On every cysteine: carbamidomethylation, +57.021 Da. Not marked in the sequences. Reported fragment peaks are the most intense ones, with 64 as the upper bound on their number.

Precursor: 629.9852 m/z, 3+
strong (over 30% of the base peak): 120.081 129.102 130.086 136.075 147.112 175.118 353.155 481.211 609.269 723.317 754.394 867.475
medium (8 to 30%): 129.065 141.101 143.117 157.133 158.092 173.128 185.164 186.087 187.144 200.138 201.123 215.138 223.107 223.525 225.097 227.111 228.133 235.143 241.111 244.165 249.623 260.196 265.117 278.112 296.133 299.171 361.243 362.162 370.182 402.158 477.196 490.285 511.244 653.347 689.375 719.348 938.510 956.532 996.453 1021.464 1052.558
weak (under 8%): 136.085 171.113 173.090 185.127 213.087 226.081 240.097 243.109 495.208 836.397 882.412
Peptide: HSAGQQNLNAITYETLK
Confidence: 0.99
Modified residues: none | Calculated monoisotopic mass: 1886.9486 Da | Precursor mass error: -7.9 ppm | Bonds covered: 15 of 16 | From protein: DNA-directed RNA polymerase III subunit RPC9 (Crcp, O35427) | Protein positions: 35-51 | Order not fixed by the main ion series: H1-S2
Identified fragments: immonium Y 136.075, y_1-18 129.102, y_1 147.112, y_6 754.394, b_7 723.317, b_5 481.211, b_6 609.269, y_1-17 130.086, b_4 353.155, y_7 867.475, b_2 225.097, y_3 361.243, y_2 260.196, y_8 938.510, y_9 1052.558, y_5 653.347, internal-NL 228.133, internal-LNA 299.171, internal-NL-28 200.138, internal-TY 265.117, internal-GQ 186.087, b_7^2 362.162, internal-IT 215.138, b_10^2 511.244, internal-GQ-28 158.092, internal-AG 129.065, internal-AI-28 157.133, b_3 296.133, y_4 490.285, internal-IT-28 187.144, b_5^2 241.111, b_10 1021.464, b_8 836.397, internal-TYET 495.208, internal-AI 185.127, internal-QN 243.109

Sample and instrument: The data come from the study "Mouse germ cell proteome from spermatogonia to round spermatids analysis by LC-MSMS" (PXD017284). The sample comes from Mus musculus. The proteins were cleaved with trypsin. For these measurements the instrument was Q Exactive HF and fragmentation was done by HCD.